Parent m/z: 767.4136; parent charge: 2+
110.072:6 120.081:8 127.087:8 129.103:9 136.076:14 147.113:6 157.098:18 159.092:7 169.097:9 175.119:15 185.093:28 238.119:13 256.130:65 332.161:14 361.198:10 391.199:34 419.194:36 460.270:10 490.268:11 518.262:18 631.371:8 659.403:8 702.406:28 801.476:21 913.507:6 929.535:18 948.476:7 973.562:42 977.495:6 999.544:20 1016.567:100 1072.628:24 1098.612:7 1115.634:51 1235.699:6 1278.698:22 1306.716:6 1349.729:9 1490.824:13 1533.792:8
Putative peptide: SPAYVSQVAK[Carbamyl]VWR 90%
Formula: C70H108N20O19 | Precursor mass error: +1.7 ppm | Share of listed intensity explained: 78% | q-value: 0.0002 | Neutral mass: 1532.813 Da
Annotation:
m/z 136.076: immonium Y
m/z 157.098: a2
m/z 159.092: immonium W
m/z 169.097: int. PA
m/z 175.119: y1
m/z 185.093: b2
m/z 238.119: b3-H2O
m/z 256.130: b3
m/z 332.161: int. PAY
m/z 361.198: y2
m/z 391.199: a4
m/z 419.194: b4
m/z 460.270: y3
m/z 490.268: a5
m/z 518.262: b5
m/z 631.371: y4
m/z 702.406: y5
m/z 801.476: y6
m/z 929.535: y7
m/z 999.544: y8-NH3
m/z 1016.567: y8
m/z 1098.612: y9-NH3
m/z 1115.634: y9
m/z 1278.698: y10
m/z 1349.729: y11

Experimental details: Organism of origin: Enterobacter cloacae. The study tests whether the membrane-permeabilizing enhancer NV716 lets oxadiazolone (OX) and cyclipostin/cyclophostin (CyC) inhibitors act on Enterobacter cloacae. It identifies their protein targets by click-chemistry activity-based protein profiling. Cultures were treated with alkyne probes iBPyneOX or CyC32yne plus NV716, or DMSO plus NV716 as the control. Biotin-clicked proteins were enriched on streptavidin and compared by label-free quantification. Recorded for this sample: strain: ATCC 23355; material: cell lysate; extract: streptavidin enrichment of click-labelled proteins. Cleavage enzyme: trypsin. Source instrument: Q Exactive Plus. Peaks come from MaxQuant's processed lists, in which most multiply charged fragments are given as 1+.